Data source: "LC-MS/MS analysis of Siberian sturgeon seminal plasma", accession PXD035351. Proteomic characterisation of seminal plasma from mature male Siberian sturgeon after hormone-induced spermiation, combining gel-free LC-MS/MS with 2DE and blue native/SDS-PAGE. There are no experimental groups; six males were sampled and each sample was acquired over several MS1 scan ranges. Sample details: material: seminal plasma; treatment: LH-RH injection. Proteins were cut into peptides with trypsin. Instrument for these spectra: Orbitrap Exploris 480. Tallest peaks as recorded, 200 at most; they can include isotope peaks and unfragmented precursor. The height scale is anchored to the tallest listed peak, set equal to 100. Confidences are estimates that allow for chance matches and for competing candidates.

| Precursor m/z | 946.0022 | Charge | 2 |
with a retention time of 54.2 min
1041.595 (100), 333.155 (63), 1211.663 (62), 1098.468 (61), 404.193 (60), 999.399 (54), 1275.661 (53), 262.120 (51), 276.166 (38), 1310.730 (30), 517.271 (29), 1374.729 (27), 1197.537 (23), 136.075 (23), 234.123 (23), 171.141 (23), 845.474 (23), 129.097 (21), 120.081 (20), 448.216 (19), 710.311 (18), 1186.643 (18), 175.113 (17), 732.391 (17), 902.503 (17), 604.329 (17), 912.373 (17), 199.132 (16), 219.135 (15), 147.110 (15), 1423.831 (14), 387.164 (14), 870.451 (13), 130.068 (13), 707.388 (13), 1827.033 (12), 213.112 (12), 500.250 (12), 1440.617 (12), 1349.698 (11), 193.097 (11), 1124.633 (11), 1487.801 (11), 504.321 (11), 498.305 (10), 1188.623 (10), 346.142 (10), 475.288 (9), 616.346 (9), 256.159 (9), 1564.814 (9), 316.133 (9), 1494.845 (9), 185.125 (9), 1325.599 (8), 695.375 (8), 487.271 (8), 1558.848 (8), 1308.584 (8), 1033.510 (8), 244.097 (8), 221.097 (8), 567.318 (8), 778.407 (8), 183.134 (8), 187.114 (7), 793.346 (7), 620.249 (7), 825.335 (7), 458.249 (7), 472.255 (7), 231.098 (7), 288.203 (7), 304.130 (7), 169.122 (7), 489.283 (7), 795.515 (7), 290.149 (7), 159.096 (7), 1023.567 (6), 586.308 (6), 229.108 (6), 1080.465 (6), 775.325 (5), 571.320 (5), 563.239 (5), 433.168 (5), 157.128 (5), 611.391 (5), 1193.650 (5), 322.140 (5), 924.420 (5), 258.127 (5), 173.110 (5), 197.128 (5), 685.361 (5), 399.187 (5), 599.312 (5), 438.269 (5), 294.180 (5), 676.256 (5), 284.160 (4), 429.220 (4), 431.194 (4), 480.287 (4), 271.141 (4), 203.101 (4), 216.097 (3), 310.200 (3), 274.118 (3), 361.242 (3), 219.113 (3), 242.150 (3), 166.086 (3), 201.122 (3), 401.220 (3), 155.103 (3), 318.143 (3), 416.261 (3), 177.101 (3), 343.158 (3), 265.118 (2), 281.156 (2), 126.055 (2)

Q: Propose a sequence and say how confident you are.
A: NFAALVSM[Oxidation]PVLQEQTVK
Match confidence: 99%
Other candidates: none in contention

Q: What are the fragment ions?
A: 147.110: y1, 475.288: y4, 604.329: y5, 732.391: y6, 845.474: y7, 1041.595: y9, 1188.623: y10, 1275.661: y11, 1374.729: y12, 1487.801: y13, 1558.848: y14, 262.120: b2, 333.155: b3, 404.193: b4, 517.271: b5, 616.346: b6, 1124.633: y10-CH4SO, 1211.663: y11-CH4SO, 1310.730: y12-CH4SO, 1494.845: y14-CH4SO, 316.133: b3-NH3, 387.164: b4-NH3, 500.250: b5-NH3, 599.312: b6-NH3, 685.361: b7-H2O, 234.123: a2, 489.283: a5, 290.149: FAA internal, 431.194: VSM[Oxidation]P internal, 438.269: PVLQ internal, 695.375: PVLQEQ internal, 120.081: Imm-F
Further peaks fit a co-eluting peptide: VVETNYDEFALLHTIK, 2+, precursor 946.50. Ions: 361.242: y3, 498.305: y4, 611.391: y5, 1186.643: y10